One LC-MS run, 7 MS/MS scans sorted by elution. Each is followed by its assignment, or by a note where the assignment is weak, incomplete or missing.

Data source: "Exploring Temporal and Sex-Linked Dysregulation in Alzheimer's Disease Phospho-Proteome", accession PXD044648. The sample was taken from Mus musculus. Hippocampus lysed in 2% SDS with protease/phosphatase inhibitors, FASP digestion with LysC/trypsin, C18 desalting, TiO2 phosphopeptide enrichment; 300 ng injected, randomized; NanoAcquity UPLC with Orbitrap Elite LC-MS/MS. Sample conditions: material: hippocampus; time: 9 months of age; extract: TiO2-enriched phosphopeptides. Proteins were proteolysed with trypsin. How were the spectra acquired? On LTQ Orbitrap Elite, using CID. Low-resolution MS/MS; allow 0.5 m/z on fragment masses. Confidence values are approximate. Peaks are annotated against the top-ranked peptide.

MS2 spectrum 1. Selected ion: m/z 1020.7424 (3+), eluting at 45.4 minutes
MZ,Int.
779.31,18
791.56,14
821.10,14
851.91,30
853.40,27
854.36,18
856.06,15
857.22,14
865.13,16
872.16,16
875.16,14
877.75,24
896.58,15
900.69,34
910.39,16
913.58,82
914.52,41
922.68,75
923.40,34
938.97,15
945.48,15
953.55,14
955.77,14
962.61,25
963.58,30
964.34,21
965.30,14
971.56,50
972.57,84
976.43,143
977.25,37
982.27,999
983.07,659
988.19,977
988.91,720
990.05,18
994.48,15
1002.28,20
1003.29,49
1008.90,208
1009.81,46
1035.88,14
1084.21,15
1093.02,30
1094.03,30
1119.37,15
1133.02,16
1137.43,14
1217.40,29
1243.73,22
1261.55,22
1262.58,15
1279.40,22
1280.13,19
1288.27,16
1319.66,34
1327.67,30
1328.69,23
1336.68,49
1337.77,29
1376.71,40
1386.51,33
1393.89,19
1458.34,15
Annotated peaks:
1217.40 → y11
1261.55 → b10
922.68 → b15^2+
913.58 → b15-18^2+
1336.68 → b23-98^2+
976.43 → a8
988.19 → prec-98^3+
1262.58 → b10 13C
Ranking:
- EEEDKEDEEKPKIEDVGS(+79.97)DEEDDSGK	probable, 85%
- EEEDKEDEEKPKIEDVGSDEEDDS(+79.97)GK	unlikely, 15%
Same sequence; the site is what is uncertain.
Calculated monoisotopic mass: 3059.2140 Da
Order taken from the database: E1-K10, P11-D15, V16-K26

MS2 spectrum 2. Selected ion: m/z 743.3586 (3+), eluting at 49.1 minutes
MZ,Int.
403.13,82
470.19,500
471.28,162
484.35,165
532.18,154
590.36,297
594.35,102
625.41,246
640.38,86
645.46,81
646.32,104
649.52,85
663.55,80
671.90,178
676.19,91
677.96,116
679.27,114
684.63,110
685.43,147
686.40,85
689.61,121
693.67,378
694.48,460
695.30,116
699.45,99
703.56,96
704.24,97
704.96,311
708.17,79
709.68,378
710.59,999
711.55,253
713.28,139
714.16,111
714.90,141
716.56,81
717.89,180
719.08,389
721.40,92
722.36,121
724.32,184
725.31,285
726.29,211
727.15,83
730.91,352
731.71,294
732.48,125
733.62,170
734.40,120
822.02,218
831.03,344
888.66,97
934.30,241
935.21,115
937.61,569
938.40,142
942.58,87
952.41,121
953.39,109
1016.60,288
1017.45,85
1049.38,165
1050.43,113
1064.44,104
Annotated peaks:
470.19 → y4
590.36 → y10^2+
937.61 → y17^2+
1016.60 → y19^2+
1049.38 → b11
831.03 → b17-98^2+
471.28 → y4 13C
1050.43 → b11 13C
Ranking:
- VPSAPGQESPVPDTKST(+79.97)PPTR	possible, 50%
- VPSAPGQESPVPDTKS(+79.97)TPPTR	unlikely, 30%
- VPSAPGQESPVPDT(+79.97)KSTPPTR	unlikely, 5%
Same sequence; the site is what is uncertain.

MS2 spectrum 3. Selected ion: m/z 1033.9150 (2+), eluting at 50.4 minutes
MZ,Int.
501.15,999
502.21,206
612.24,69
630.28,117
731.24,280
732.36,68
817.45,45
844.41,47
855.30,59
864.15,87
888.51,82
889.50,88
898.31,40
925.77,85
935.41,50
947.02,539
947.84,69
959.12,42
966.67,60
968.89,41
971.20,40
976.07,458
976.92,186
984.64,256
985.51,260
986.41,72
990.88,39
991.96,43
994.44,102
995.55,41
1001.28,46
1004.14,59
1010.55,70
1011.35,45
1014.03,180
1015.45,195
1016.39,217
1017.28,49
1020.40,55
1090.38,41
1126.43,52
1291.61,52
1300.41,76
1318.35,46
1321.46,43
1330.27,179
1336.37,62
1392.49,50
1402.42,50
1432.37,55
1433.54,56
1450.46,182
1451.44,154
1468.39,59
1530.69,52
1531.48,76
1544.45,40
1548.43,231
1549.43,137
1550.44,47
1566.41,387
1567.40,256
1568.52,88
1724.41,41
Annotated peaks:
501.15 → y4
630.28 → y5
731.24 → y6
844.41 → y7
1126.43 → y9
1300.41 → y11
947.02 → y16^2+
1336.37 → b12
1566.41 → b14
612.24 → y5-18
1544.45 → y13-17
889.50 → y15-18^2+
1090.38 → b10-18
1318.35 → b12-18
1468.39 → b14-98
1548.43 → b14-18
984.64 → prec-98^2+
502.21 → y4 13C
1549.43 → b14-18 13C
1567.40 → b14 13C
Ranking:
- SSPAYC(+57.02)TSSS(+79.97)DITEPEQK	possible, 45%
- SSPAYC(+57.02)TS(+79.97)SSDITEPEQK	unlikely, 35%
- SSPAYC(+57.02)TSS(+79.97)SDITEPEQK	unlikely, 15%
Same sequence; the site is what is uncertain.

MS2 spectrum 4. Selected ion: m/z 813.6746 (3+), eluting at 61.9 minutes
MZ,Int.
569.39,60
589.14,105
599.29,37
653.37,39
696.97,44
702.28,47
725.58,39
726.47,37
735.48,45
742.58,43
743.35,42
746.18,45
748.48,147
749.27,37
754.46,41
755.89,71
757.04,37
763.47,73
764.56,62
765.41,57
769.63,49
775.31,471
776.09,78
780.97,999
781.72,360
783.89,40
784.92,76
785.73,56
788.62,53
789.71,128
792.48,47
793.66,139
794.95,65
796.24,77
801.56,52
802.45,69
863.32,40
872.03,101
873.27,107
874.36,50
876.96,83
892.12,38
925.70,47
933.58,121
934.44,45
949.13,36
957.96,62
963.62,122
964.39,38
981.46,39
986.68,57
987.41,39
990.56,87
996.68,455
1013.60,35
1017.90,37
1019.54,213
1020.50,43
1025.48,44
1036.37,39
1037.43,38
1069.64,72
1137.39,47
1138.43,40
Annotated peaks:
589.14 → y6
873.27 → y9
872.03 → y16^2+
990.56 → b17^2+
599.29 → b6-98
653.37 → b12-98^2+
763.47 → b14-98^2+
876.96 → b16-98^2+
780.97 → prec-98^3+
874.36 → y9 13C
Ranking:
- SDVS(+79.97)DIS(+79.97)THTVTYGNIEGNAAK	possible, 50%
- S(+79.97)DVSDIS(+79.97)THTVTYGNIEGNAAK	unlikely, 10%
- SDVS(+79.97)DISTHTVT(+79.97)YGNIEGNAAK	unlikely, 5%
- SDVS(+79.97)DISTHT(+79.97)VTYGNIEGNAAK	unlikely, 5%
- another sequence or form	unlikely, 30%
Same sequence; the site is what is uncertain.

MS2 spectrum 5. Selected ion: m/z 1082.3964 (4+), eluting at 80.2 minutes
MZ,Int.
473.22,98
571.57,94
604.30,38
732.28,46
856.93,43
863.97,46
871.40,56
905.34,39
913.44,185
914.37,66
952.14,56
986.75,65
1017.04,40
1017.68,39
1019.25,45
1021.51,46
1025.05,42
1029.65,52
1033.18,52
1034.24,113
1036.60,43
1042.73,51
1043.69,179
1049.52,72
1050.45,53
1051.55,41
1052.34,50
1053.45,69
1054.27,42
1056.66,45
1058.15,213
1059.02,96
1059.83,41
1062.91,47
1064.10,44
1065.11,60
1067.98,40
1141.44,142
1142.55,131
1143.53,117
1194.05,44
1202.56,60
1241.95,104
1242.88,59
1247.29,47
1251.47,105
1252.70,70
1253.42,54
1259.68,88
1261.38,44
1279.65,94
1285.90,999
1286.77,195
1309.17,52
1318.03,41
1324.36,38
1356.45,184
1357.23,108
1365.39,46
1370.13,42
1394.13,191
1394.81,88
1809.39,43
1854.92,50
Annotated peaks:
473.22 → y4
604.30 → y5
732.28 → y6
1251.47 → y22^2+
856.93 → b15^2+
913.44 → b16^2+
1370.13 → b25^2+
1241.95 → b33^3+
1285.90 → b34^3+
1194.05 → y21-18^2+
1202.56 → y22-98^2+
1279.65 → b34-18^3+
1394.13 → y37^3+ or b37^3+
1058.15 → prec-98^4+
Ranking:
- FSEMM(+15.99)DHMGGDEDVDLPEVDGADDDSQDS(+79.97)DDEKMPDLE	unlikely, 25%
- FSEM(+15.99)MDHMGGDEDVDLPEVDGADDDSQDS(+79.97)DDEKMPDLE	unlikely, 25%
- FSEMMDHM(+15.99)GGDEDVDLPEVDGADDDSQDS(+79.97)DDEKMPDLE	unlikely, 20%
- FSEM(+15.99)MDHMGGDEDVDLPEVDGADDDS(+79.97)QDSDDEKMPDLE	unlikely, 15%
Same sequence; the site is what is uncertain.

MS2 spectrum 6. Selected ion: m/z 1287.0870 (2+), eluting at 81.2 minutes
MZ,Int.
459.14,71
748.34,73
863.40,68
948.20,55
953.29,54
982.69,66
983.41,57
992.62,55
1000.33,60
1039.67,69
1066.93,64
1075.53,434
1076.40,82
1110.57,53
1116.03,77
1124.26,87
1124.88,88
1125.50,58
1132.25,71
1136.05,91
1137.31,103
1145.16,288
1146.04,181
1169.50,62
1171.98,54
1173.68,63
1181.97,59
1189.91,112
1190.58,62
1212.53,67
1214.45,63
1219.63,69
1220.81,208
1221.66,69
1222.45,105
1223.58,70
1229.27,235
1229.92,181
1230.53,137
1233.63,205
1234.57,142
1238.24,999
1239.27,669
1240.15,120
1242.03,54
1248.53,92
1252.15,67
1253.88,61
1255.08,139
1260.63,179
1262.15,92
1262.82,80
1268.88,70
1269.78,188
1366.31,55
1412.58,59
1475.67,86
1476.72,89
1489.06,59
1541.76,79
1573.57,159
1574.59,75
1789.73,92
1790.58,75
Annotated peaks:
748.34 → y6
863.40 → y7
1476.72 → y13
1573.57 → y14
1789.73 → y16
1124.88 → y20^2+
1230.53 → y22^2+
1000.33 → b9
1475.67 → y14-98
1075.53 → y20-98^2+
1132.25 → y21-98^2+
983.41 → b9-17
1145.16 → b21-98^2+
1238.24 → prec-98^2+
1574.59 → y14 13C
1790.58 → y16 13C
Ranking:
- LVLPMDDSEPALNSLDDTRHS(+79.97)PA	probable, 95%
Calculated monoisotopic mass: 2572.1516 Da
Order taken from the database: V2-L3, P4-D7, S8-E9, A11-D16, T18-A23

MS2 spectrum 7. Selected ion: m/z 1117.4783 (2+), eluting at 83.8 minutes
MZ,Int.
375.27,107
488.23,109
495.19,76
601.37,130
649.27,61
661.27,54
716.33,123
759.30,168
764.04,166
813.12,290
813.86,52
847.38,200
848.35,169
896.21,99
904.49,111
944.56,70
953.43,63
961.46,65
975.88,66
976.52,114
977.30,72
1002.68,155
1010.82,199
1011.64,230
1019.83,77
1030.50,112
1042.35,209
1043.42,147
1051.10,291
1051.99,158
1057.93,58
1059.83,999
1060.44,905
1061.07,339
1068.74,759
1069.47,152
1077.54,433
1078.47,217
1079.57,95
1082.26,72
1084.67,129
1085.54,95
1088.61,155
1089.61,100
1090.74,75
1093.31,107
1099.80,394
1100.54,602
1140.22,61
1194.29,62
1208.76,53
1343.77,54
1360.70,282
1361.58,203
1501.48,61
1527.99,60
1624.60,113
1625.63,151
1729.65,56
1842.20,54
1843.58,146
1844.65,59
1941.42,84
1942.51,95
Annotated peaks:
375.27 → y3
488.23 → y4
601.37 → y5
716.33 → y6
847.38 → y7
976.52 → y8
1077.54 → y9
1360.70 → y12
1624.60 → y14
813.12 → y14^2+
896.21 → y15^2+
1060.44 → y9-17
1343.77 → y12-17
764.04 → y14-98^2+
904.49 → y16-98^2+
944.56 → y16-18^2+
1140.22 → b10-17
1501.48 → b13-17
1729.65 → b15-17
1068.74 → prec-98^2+
1078.47 → y9 13C
1361.58 → y12 13C
Ranking:
- QSLNS(+79.97)PS(+79.97)PGETEMDLLVTR	confident, 98%
Calculated monoisotopic mass: 2232.9375 Da
Order taken from the database: Q1-N4, P6-S7, P8-E10, V17-R19